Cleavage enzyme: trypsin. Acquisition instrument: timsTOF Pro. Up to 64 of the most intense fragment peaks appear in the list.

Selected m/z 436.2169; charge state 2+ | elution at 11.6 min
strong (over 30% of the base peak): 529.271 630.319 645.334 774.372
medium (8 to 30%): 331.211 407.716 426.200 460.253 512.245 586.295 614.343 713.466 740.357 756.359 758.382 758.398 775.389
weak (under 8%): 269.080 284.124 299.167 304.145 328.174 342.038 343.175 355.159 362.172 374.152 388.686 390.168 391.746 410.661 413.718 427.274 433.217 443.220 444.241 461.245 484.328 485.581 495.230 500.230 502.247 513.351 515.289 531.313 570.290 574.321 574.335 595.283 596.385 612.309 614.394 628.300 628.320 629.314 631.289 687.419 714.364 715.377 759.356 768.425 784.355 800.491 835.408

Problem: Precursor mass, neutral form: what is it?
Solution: 870.419 Da, which is the difference m/z − 1.00728 multiplied by 2.

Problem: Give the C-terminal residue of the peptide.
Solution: Arginine (R)

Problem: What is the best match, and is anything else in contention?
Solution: PEGQEGVR
Chance of being right: 98%

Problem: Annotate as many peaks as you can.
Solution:
284.12 → b3
331.21 → y3
443.22 → y4-NH3
460.25 → y4
628.30 → y6-NH3
645.33 → y6
756.36 → y7-H2O
774.37 → y7

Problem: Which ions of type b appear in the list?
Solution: b3.